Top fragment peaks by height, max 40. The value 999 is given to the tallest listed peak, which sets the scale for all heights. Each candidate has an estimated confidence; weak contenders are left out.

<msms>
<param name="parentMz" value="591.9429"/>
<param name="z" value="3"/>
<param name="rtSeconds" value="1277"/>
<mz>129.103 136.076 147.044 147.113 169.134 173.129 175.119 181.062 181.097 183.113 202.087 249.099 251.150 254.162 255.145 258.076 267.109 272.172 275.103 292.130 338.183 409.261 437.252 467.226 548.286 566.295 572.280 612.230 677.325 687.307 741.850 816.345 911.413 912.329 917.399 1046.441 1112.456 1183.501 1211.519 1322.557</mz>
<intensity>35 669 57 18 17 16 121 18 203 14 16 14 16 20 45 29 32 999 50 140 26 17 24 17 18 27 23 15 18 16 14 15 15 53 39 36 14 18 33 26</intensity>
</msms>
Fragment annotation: 175.12 = y1, 272.17 = y2, 572.28 = y5, 687.31 = y6, 816.35 = y7, 917.40 = y8, 1046.44 = y9, 1183.50 = y10, 741.85 = y13++, 292.13 = b2, 254.16 = y2-H2O, 255.15 = y2-NH3, 275.10 = b2-NH3, 249.10 = int. HE-H2O, 251.15 = int. IH, 267.11 = int. HE, 338.18 = int. SIH, 437.25 = int. VSIH, 467.23 = int. SIHE, 136.08 = imm(Y)
Suggested sequence: YQVSIHETEDANDPR (0.99)
Modified residues: none
Molecular formula: C74H112N22O29
Mass error: +5.8 ppm
Share of listed intensity explained: 78%
Bonds covered: 9 of 14
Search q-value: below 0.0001

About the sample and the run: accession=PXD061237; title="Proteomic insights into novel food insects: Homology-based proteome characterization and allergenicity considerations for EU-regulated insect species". Sample conditions: material: dried whole insect powder. The peptides result from digestion with trypsin. Acquisition instrument: Q Exactive HF.